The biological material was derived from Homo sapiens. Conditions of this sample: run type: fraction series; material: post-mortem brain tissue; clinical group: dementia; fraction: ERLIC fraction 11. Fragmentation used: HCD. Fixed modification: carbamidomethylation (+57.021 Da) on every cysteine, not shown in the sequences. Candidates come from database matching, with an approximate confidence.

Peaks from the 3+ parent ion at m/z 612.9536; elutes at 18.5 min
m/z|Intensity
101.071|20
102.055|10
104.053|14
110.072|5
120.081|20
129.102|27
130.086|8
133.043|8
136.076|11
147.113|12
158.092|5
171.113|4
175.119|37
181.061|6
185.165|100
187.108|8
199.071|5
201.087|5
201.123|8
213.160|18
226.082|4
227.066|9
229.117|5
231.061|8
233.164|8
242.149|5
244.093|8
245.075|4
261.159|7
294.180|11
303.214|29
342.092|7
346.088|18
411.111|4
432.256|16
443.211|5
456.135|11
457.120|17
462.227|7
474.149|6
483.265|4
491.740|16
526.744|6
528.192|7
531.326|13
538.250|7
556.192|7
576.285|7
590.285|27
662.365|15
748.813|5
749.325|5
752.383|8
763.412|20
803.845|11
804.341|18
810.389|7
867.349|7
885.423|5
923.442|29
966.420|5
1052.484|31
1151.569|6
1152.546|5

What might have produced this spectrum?
VIQDDDVECTMVEKR (0.99)

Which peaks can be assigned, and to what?
101.07 Q immonium | 102.06 E immonium | 104.05 M immonium | 133.04 C(cam) immonium | 158.09 y1-NH3 | 175.12 y1 | 185.17 a2 | 201.12 internal VE-CO | 213.16 b2 | 229.12 internal VE | 231.06 internal DD | 242.15 internal IQ | 244.09 internal QD | 303.21 y2 | 346.09 internal DDD | 432.26 y3 | 462.23 y7++ | 474.15 internal QDDD | 526.74 y8++ | 531.33 y4 | 576.29 y9++ | 662.37 y5 | 763.41 y6 | 803.85 y13-H2O++ | 804.34 y13-NH3++ | 923.44 y7 | 1052.48 y8